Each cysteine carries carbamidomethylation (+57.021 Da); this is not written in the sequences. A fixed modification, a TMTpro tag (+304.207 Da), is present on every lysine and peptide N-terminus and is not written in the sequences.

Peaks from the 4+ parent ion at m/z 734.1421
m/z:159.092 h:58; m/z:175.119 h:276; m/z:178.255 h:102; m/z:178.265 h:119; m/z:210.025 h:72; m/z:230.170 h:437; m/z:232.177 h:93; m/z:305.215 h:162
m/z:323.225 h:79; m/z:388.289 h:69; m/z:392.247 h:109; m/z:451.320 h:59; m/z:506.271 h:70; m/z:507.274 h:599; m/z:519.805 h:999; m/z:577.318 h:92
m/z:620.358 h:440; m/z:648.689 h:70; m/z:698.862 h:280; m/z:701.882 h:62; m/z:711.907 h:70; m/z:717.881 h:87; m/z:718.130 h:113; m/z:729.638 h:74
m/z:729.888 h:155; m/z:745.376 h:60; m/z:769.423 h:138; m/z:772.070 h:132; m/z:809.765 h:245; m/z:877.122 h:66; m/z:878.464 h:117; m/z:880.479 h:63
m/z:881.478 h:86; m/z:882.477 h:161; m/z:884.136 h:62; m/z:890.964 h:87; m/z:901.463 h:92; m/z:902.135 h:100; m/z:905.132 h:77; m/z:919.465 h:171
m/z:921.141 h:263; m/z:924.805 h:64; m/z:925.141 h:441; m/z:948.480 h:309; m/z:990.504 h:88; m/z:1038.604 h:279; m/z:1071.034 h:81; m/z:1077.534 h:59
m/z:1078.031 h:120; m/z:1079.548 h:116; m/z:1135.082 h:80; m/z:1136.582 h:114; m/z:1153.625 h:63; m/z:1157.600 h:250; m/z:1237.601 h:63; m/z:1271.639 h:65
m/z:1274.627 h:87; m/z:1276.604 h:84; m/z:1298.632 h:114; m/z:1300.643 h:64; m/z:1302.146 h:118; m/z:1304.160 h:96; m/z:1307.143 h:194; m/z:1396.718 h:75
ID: SDLPGSEKDNEDGSTWKR, firm
Molecular formula: C107[13C]21H204N28[15N]6O43
Intensity explained: 53%
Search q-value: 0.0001
Protein match: Na(+)/H(+) exchange regulatory cofactor NHE-RF2 (Nherf2, Q9JHL1)
Residues: 275-292
Species: Mus musculus
Interpreted peaks:
159.092  imm(W)
175.119  y1
305.215  tag ion
392.247  b1
507.274  b2
519.805  y6^2
577.318  y7^2
620.358  b3
648.689  y11^3
698.862  y9^2
711.907  b8^2
729.638  precursor-18^4
729.888  precursor-17^4
769.423  b9^2
772.070  y15^3
809.765  y16^3
890.964  b11^2
948.480  b12^2
990.504  b7
1038.604  y6
1071.034  b15^2
1153.625  y7
1157.600  y15^2
1396.718  y9

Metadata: The sample was sourced from Mus musculus. Recorded for this sample: material: heart. Proteins were digested with trypsin. Measured on Orbitrap Fusion Lumos (HCD).